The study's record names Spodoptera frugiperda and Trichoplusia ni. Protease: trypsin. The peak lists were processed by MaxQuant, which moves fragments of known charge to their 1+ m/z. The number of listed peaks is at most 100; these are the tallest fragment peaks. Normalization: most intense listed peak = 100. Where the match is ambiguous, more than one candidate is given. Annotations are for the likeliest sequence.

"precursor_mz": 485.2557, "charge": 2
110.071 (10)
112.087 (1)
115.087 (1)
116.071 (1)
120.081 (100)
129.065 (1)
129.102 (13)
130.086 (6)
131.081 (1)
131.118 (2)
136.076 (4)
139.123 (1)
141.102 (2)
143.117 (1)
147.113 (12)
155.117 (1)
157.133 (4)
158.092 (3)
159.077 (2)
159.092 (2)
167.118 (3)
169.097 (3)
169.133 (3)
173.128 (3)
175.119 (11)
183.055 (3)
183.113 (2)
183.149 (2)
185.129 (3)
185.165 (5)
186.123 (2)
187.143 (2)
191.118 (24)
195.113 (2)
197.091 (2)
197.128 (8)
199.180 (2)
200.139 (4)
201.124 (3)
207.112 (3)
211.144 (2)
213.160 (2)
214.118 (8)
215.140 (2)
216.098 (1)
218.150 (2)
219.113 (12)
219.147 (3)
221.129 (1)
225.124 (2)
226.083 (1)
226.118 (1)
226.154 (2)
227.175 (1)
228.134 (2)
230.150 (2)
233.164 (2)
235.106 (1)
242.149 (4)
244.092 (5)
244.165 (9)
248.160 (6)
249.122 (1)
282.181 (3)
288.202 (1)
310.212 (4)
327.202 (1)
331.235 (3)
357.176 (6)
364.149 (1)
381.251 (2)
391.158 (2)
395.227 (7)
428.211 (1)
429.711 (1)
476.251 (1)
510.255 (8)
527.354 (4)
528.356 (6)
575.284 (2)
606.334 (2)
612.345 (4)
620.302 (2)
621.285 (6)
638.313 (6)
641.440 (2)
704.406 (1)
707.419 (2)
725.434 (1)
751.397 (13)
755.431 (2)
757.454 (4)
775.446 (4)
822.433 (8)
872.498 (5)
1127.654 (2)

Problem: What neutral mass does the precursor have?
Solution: 968.497 Da = 2 × (m/z − 1.00728).

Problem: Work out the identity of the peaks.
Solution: 147.113 y(1) +K; 248.160 y(2) +T; 395.227 y(3) +F; 510.255 y(4) +D; 638.313 y(5) +Q; 751.397 y(6) +L; 822.433 y(7) +A; 219.113 b(2) +FA; 575.284 b(5) +LQD; 129.102 y(1)-H2O; 130.086 y(1)-NH3; 230.150 y(2)-H2O; 620.302 y(5)-H2O; 621.285 y(5)-NH3; 191.118 a(2); 476.251 parent-H2O++; 157.133 internal AL-CO; 185.129 internal AL; 216.098 internal QD-CO; 221.129 internal FT-CO; 242.149 internal LQ; 244.092 internal QD; 249.122 internal FT; 357.176 internal LQD; 364.149 internal DFT; 391.158 internal QDF; 428.211 internal ALQD; 120.081 immonium F

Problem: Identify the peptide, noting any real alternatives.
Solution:
- FALQDFTK (99%)